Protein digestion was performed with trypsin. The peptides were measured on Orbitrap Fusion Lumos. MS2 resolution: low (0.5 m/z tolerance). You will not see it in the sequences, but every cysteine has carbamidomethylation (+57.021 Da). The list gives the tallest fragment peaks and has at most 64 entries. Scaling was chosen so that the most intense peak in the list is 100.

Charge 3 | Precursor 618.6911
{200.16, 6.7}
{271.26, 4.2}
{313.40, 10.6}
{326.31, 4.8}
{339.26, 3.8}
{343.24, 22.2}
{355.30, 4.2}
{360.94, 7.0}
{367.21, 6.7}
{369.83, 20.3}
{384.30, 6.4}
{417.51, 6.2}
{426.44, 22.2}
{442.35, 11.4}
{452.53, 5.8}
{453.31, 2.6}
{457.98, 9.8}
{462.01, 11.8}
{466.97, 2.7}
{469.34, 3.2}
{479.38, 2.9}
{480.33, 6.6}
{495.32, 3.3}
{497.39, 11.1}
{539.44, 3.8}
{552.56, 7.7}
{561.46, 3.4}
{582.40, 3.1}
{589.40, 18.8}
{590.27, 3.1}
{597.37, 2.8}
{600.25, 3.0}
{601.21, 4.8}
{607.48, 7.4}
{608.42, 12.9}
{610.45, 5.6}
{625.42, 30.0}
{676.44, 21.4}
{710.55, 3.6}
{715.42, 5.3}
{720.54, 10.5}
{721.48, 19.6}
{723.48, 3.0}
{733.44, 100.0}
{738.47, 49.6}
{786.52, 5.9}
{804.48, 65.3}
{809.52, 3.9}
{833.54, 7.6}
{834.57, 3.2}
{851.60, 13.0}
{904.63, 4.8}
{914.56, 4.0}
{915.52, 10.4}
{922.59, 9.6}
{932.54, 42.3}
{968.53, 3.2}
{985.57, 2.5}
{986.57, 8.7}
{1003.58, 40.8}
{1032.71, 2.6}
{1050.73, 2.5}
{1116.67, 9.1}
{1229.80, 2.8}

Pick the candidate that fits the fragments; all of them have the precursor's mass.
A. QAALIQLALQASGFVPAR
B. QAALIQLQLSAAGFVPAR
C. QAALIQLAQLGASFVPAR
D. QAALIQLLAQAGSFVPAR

Chosen: D (QAALIQLLAQAGSFVPAR).

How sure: 99%
Fragment ions:
200.16 → b2
271.26 → b3
313.40 → b6++
326.31 → y3-NH3
343.24 → y3
369.83 → b7++
384.30 → b4
426.44 → b8++
442.35 → y4
457.98 → y9-H2O++
462.01 → b9++
466.97 → y9++
469.34 → a5
479.38 → b5-H2O
480.33 → b5-NH3
497.39 → b5
561.46 → b11++
589.40 → y5
590.27 → y5 iso1
597.37 → a6
608.42 → b6-NH3
625.42 → b6
676.44 → y6
710.55 → a7
715.42 → y7-H2O
720.54 → b7-H2O
721.48 → b7-NH3
733.44 → y7
738.47 → b7
786.52 → y8-H2O
804.48 → y8
833.54 → b8-H2O
851.60 → b8
904.63 → b9-H2O
914.56 → y9-H2O
915.52 → y9-NH3
922.59 → b9
932.54 → y9
985.57 → y10-H2O
986.57 → y10-NH3
1003.58 → y10
1032.71 → b10-H2O
1050.73 → b10
1116.67 → y11
1229.80 → y12